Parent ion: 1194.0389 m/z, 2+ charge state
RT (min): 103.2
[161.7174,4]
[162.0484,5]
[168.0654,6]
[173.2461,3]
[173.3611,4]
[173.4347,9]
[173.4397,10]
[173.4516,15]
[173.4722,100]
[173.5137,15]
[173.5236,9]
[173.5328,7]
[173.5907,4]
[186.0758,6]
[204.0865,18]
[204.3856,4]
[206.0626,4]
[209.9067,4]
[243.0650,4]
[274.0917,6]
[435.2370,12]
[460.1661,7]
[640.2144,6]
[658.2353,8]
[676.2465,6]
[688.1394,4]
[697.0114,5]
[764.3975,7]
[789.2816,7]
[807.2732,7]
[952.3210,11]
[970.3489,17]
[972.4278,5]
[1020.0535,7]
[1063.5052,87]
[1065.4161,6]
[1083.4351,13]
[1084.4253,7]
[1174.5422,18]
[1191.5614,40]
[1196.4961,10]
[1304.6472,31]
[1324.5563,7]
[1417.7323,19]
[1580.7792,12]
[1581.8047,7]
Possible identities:
#1 N(deam)GGETSEMYLIQPSDSIEPYR: 90%
Mods: deamidation on N1
Calculated monoisotopic mass: 2386.0635 Da
Error: -0.1 ppm
Bond coverage: 9 of 20
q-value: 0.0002
Measured neutral mass: 2386.063 Da
Residues the ladder does not order: N1-T5, S6-E7, P13-D15, S16-E18, P19-R21
Ions assigned:
435.2370	y3
460.1661	b5
658.2353	b7-H2O
676.2465	b7
764.3975	y6
789.2816	b8-H2O
807.2732	b8
952.3210	b9-H2O
970.3489	b9
1063.5052	y9
1065.4161	b10-H2O
1083.4351	b10
1174.5422	y10-NH3
1191.5614	y10
1196.4961	b11
1304.6472	y11
1324.5563	b12
1417.7323	y12
1580.7792	y13

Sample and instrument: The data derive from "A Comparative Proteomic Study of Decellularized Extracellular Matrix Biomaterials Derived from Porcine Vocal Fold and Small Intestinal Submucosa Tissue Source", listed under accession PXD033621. The origin of the sample is Sus scrofa. Sample details: material: vocal fold; treatment: native (not decellularized). Proteins were proteolysed with trypsin. Acquired on Orbitrap Fusion.